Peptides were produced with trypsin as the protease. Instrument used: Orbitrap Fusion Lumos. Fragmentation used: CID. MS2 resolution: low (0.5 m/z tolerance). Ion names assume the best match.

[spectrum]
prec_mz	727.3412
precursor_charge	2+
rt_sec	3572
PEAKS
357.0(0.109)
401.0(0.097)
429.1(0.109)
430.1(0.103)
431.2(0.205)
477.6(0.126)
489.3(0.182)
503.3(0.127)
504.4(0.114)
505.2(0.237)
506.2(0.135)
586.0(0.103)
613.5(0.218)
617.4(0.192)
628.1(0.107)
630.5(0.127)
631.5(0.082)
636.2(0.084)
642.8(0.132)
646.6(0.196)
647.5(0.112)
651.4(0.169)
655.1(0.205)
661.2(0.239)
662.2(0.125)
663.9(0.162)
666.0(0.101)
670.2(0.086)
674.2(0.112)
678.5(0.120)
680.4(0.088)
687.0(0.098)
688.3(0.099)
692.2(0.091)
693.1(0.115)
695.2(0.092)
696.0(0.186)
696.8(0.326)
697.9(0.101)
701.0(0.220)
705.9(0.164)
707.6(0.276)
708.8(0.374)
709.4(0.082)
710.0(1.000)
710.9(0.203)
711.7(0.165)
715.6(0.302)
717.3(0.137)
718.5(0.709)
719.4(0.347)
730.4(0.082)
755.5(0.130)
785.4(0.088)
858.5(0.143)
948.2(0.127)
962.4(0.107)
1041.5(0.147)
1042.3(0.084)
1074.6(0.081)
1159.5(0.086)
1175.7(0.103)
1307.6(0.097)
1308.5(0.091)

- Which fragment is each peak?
  617.4 y5 | 730.4 y6 | 858.5 y7 | 1074.6 y9 | 1175.7 y10 | 1307.6 b11 | 718.5 precursor-H2O 2+ | 1308.5 b11 13C

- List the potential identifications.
  1) DM[Dioxidation]TSEQLDEILK, probable, 90%

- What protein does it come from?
  Sodium/potassium-transporting ATPase subunit alpha-2 (ATP1A2, P50993, Homo sapiens), residues 669 to 680.

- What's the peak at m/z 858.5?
  Ion: y7. m/z: 858.5. Corresponds to the last 7 residues (QLDEILK), charge 1+.

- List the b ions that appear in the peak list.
  b11.